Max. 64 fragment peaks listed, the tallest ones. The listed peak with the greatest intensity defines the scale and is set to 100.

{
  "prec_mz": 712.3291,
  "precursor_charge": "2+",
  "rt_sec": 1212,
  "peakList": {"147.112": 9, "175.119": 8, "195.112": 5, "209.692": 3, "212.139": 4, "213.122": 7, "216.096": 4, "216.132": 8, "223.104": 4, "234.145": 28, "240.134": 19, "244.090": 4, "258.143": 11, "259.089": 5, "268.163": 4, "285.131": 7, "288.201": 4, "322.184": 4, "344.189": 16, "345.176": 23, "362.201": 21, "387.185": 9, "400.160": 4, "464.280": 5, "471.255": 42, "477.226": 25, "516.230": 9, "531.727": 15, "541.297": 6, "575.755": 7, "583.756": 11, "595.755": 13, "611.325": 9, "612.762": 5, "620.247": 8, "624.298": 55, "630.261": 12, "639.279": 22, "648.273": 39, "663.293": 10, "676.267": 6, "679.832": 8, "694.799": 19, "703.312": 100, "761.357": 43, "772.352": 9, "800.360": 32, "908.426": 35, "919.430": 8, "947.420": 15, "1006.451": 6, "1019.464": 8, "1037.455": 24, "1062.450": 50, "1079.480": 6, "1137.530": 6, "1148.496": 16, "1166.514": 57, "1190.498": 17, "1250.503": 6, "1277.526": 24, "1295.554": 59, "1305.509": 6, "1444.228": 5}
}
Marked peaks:
147.112 y1+
234.145 y2+
362.201 y3+
477.226 y4+
624.298 y5+
761.357 y6+
908.426 y7+
1037.455 y8+
1166.514 y9+
583.756 y9++
1295.554 y10+
648.273 y10++
258.143 b2+
387.185 b3+
516.230 b4+
663.293 b5+
800.360 b6+
947.420 b7+
1062.450 b8+
531.727 b8++
1190.498 b9+
595.755 b9++
1277.526 b10+
639.279 b10++
216.132 y2-H2O+
344.189 y3-H2O+
345.176 y3-NH3+
1019.464 y8-H2O+
1148.496 y9-H2O+
240.134 b2-H2O+
630.261 b10-H2O++
919.430 a7+
703.312 precursor-H2O++
216.096 internal QS
244.090 internal DQ
259.089 internal EE
285.131 internal FH
400.160 internal HFD
Leading candidate: KEEEFHFDQSK
Estimated confidence: 0.99
Monoisotopic mass: 1422.6416 Da | Matched intensity: 81% | Backbone bonds with an ion: 10 of 10

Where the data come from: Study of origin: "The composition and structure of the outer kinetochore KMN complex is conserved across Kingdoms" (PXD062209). Taxon: Arabidopsis thaliana. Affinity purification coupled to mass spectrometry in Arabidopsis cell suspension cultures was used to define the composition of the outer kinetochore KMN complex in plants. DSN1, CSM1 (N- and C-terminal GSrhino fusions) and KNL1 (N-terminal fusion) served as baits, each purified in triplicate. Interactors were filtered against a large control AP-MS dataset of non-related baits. Sample conditions: material: cell suspension culture; extract: GSrhino affinity purification, on-bead digest. The protease here was trypsin. Measurements were performed with Q Exactive as the instrument.